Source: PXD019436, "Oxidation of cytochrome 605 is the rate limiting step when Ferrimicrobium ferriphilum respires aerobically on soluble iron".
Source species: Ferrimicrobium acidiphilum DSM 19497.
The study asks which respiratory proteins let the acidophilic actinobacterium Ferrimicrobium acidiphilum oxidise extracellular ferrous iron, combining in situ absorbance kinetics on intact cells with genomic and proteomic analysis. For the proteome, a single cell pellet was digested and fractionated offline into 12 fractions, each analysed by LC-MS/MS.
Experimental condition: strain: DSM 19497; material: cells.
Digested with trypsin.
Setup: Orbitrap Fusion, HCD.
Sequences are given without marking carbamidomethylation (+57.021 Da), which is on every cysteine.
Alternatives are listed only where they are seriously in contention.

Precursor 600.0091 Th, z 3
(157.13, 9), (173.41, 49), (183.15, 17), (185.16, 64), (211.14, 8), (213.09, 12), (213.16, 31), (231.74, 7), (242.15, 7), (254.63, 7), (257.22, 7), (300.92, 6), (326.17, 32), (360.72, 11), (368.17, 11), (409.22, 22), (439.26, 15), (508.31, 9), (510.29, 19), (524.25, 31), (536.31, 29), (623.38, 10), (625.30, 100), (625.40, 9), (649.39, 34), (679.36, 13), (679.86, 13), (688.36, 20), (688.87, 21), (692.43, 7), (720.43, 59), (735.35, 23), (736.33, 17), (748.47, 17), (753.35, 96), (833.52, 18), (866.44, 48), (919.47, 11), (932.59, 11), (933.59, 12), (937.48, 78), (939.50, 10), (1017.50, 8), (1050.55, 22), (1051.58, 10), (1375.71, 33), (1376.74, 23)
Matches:
1. VLPLPDLIAIQTDSFR	99%
Molecular formula: C83H136N20O24
Calculated mass: 1797.0036 Da
Explained intensity: 75%
Backbone bonds with an ion: 9 of 15
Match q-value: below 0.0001
Source protein: DNA-directed RNA polymerase subunit beta (rpoB, A0A0D8FWV3)
Position in protein: 19-34
Measured neutral mass: 1797.005 Da
Peptide ends: one end was not made by the enzyme
Explained peaks:
  625.30 y5
  753.35 y6
  937.48 y8
  185.16 a2
  866.44 y7
  649.39 internal PLPDLI
  326.17 internal LPD
  213.16 b2
  524.25 y4
  536.31 internal PLPDL
  735.35 y6-H2O
  1050.55 y9
  409.22 y3
  688.87 y12++ iso1
  688.36 y12++
  510.29 internal PDLIA
  183.15 internal LP-CO
  748.47 b7
  736.33 y6-NH3
  439.26 internal LPDL
  679.86 y12-H2O++ iso1
  679.36 y12-H2O++
  933.59 b9 iso1
  213.09 internal PD
  919.47 y8-H2O
  368.17 y6-H2O++
  932.59 b9
  623.38 internal PDLIAI
  211.14 internal LP
  242.15 internal IQ